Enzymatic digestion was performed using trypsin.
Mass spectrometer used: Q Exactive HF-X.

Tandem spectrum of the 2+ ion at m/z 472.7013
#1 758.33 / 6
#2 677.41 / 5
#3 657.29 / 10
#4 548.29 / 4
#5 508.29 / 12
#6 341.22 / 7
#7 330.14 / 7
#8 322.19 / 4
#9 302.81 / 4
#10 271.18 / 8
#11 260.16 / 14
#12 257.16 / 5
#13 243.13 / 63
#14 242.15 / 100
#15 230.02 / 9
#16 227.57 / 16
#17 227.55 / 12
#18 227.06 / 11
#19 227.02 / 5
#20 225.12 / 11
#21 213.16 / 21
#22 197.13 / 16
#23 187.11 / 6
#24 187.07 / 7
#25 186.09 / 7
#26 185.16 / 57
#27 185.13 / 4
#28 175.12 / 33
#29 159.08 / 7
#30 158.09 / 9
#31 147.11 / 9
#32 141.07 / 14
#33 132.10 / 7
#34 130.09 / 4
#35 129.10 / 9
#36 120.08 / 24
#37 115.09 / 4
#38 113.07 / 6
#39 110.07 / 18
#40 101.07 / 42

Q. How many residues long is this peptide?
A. 8 amino acid residues.

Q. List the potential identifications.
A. ADTC(+45.99)SFVR
Match probability: 0.98

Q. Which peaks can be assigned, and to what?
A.
175.12 → y1
508.29 → y4
657.29 → y5
758.33 → y6
187.07 → b2
158.09 → y1-NH3
257.16 → y2-NH3
159.08 → a2
120.08 → imm. F